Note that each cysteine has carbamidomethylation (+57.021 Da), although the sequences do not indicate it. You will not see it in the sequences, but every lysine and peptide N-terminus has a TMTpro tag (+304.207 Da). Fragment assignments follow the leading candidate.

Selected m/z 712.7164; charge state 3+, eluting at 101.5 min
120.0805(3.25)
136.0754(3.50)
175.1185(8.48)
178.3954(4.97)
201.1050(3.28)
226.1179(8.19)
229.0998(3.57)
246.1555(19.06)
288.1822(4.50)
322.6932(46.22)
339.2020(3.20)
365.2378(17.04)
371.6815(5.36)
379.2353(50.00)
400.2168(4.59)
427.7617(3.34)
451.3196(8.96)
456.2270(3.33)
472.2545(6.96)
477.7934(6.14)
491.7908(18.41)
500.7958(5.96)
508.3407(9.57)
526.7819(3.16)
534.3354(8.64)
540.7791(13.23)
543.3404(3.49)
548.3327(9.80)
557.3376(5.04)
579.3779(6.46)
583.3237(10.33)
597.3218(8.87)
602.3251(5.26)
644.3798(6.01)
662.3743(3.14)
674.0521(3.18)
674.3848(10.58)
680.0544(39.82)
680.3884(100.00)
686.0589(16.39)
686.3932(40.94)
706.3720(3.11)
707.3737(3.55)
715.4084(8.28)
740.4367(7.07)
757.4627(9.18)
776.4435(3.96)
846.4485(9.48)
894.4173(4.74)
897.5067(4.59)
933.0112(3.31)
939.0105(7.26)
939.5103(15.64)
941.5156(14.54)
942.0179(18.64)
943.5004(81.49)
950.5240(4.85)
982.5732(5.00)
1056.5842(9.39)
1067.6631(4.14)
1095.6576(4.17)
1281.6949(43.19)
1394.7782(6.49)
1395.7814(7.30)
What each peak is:
| m/z | ion |
|---|---|
| 175.1185 | y1 |
| 246.1555 | y2 |
| 602.3251 | y5 |
| 715.4084 | y6 |
| 846.4485 | y7 |
| 943.5004 | y8 |
| 472.2545 | y8 2+ |
| 1056.5842 | y9 |
| 1281.6949 | y11 |
| 1394.7782 | y12 |
| 288.1822 | b2 2+ |
| 371.6815 | b3 2+ |
| 540.7791 | b6 2+ |
| 597.3218 | b7 2+ |
| 644.3798 | b3-H3PO4 |
| 322.6932 | b3-H3PO4 2+ |
| 757.4627 | b4-H3PO4 |
| 379.2353 | b4-H3PO4 2+ |
| 427.7617 | b5-H3PO4 2+ |
| 982.5732 | b6-H3PO4 |
| 491.7908 | b6-H3PO4 2+ |
| 1095.6576 | b7-H3PO4 |
| 548.3327 | b7-H3PO4 2+ |
| 662.3743 | b9-H3PO4 2+ |
| 680.0544 | p-H3PO4 3+ |
| 201.1050 | internal PM-CO |
| 226.1179 | internal PQ |
| 229.0998 | internal PM |
| 339.2020 | internal LPQ |
| 456.2270 | internal PMLN |
| 1395.7814 | y12 isotope |
Suggested sequence: RNS[+79.9663]LPQIPMLNLEAR (prob. 0.99)
Modified residues: phosphorylation on S3 | Calculated mass: 2135.1247 Da | Precursor mass error: +1.2 ppm | Intensity explained: 55% | Cleavages seen: 10 of 14 | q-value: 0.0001 | Protein's organism: Homo sapiens | Measured neutral mass: 2135.127 Da | Order not shown by the fragments: R1-N2, P5-Q6, N11-E13

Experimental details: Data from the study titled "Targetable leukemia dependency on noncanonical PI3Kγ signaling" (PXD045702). The sample was taken from Homo sapiens. The sample: extract: phosphopeptide enrichment (Fe-NTA). For digestion, trypsin was used. Spectra from Orbitrap Fusion Lumos, fragmentation method HCD.